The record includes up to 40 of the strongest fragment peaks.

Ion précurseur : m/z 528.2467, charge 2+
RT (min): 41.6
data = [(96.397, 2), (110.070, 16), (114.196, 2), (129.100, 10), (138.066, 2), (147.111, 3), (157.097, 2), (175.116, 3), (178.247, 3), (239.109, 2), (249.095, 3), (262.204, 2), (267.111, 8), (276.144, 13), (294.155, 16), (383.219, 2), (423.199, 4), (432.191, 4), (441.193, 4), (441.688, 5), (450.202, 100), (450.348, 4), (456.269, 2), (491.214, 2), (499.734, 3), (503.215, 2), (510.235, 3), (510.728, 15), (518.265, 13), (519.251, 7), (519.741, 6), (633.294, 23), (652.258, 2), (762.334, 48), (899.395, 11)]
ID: GVHEDTQNR
How sure: 99%
Not ruled out: nothing close
Modified residues: none
Formula: C41H66N16O17
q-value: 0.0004
Observed mass: 1054.479 Da
Residues whose order the peaks leave open: T6-N8
Assignments:
y1	175.12
y4	518.27
y5	633.29
y6	762.33
y7	899.40
y7^2	450.20
y8^2	499.73
b2	157.10
b3	294.16
b4	423.20
b8^2	441.19
y7-17^2	441.69
y8-17^2	491.21
b3-18	276.14
b8-18^2	432.19
a2	129.10
precursor-17^2	519.74
internal-HE	267.11
immonium H	110.07

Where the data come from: Yeast (Saccharomyces cerevisiae) strains expressing HA-tagged Tom40 or a Tom40-18 variant were compared with a pdr5-deletion strain carrying the empty p426-ADH vector, four replicates each. The design likely probes proteins associated with the mitochondrial outer membrane translocase Tom40. Recorded for this sample: organism: Saccharomyces cerevisiae. Digestion: trypsin. Fragmentation type: HCD.